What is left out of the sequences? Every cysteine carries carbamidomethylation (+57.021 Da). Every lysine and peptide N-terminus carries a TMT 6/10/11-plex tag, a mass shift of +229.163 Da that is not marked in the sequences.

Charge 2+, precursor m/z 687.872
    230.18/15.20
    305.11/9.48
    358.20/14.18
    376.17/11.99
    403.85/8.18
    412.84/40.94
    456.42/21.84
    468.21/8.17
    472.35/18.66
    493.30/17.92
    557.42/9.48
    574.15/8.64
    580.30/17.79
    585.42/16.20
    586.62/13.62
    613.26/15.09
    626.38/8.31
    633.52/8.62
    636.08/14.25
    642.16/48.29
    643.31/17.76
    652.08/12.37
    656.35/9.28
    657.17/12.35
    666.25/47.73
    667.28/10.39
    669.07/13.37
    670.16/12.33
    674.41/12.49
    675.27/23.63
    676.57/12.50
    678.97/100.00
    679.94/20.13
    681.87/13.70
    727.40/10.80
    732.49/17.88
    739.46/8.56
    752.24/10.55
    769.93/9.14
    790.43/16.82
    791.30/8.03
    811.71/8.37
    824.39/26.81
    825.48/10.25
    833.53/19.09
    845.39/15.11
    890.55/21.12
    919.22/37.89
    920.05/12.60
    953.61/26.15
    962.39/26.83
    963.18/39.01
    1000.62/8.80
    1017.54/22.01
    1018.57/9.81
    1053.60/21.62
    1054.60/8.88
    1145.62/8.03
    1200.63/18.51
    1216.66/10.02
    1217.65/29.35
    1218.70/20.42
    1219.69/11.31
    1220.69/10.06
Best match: QNLFTGYFR, 99%
Modified residues: only the fixed ones | Molecular formula: C62[13C]4H96N15[15N]O16 | Backbone bonds with an ion: 8 of 8 | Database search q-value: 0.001 | From protein: Transcription factor Gibbin (AHDC1, Q5TGY3) | Observed mass: 1373.729 Da | Residues whose order the peaks leave open: none
Peak assignments: y5 at 643.31 | y6 at 790.43 | y8 at 1017.54 | b1 at 358.20 | b2 at 472.35 | b3 at 585.42 | b4 at 732.49 | b5 at 833.53 | b6 at 890.55 | b7 at 1053.60 | b8 at 1200.63 | a3 at 557.42 | p-18(2+) at 678.97 | y6 isotope at 791.30 | y8 isotope at 1018.57 | b7 isotope at 1054.60

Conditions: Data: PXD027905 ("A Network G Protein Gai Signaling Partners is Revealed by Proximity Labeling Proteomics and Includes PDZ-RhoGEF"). Organism(s): Homo sapiens. The proteins were cleaved with trypsin. The instrument in this experiment was Orbitrap Fusion; ions were fragmented by CID. The fragment scans are low resolution (about ±0.5 m/z).